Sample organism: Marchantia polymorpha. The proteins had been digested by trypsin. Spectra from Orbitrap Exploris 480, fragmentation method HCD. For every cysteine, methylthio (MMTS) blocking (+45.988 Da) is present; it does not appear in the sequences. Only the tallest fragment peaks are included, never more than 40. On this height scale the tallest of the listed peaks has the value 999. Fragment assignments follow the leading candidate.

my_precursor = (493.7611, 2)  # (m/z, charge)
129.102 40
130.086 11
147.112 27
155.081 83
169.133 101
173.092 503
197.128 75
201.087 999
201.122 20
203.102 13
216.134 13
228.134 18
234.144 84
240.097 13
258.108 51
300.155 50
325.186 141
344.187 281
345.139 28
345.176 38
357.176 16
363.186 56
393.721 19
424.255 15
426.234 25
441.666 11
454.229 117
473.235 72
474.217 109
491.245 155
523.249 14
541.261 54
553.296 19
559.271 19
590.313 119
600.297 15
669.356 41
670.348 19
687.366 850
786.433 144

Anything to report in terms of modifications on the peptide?
No, none.

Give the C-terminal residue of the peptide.
It is lysine (K).

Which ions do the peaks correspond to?
147.112	y(1) +K
234.144	y(2) +S
363.186	y(3) +E
491.245	y(4) +Q
590.313	y(5) +V
687.366	y(6) +P
344.187	y(6)^2
786.433	y(7) +V
393.721	y(7)^2
201.087	b(2) +AE
300.155	b(3) +V
129.102	y(1)-H2O
130.086	y(1)-NH3
216.134	y(2)-H2O
345.176	y(3)-H2O
473.235	y(4)-H2O
474.217	y(4)-NH3
669.356	y(6)-H2O
173.092	a(2)
169.133	int VP-CO
197.128	int VP
228.134	int VQ
240.097	int QE-H2O
258.108	int QE
325.186	int PVQ
345.139	int QES
357.176	int VQE
424.255	int VPVQ
454.229	int PVQE
541.261	int PVQES

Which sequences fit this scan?
AEVPVQESK
Conf.: 0.99
Close rivals: none found